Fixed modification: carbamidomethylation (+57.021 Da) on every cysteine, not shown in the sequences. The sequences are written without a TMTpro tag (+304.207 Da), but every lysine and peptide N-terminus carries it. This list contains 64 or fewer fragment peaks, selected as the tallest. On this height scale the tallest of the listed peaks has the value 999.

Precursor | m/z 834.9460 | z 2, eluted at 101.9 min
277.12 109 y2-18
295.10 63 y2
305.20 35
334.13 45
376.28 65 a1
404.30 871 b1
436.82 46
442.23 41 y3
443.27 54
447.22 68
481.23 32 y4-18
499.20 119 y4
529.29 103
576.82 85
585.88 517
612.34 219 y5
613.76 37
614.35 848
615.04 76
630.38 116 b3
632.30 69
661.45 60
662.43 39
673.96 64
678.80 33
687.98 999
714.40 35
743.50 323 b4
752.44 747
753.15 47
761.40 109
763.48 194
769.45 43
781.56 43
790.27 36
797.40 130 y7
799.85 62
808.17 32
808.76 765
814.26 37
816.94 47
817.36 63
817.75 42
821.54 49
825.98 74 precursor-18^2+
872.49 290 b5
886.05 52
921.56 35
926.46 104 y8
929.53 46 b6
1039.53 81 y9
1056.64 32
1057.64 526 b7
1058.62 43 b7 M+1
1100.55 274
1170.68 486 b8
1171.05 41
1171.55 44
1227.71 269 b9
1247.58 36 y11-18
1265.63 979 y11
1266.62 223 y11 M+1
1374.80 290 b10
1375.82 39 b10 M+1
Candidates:
  VPEIEGQLGFEF 0.99
Modified residues: only the fixed ones | Share of listed intensity explained: 48% | Protein: Ribonuclease HII (rnhB, A0A291QH80) | Protein positions: 222-233 | Species: Streptomyces formicae

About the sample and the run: In terms of species, the sample is from Streptomyces formicae. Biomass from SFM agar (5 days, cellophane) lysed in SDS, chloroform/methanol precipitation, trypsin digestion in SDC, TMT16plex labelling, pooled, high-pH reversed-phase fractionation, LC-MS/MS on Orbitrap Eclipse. Protease used: trypsin. Setup: Orbitrap Eclipse, CID. MS2 resolution: low (0.5 m/z tolerance).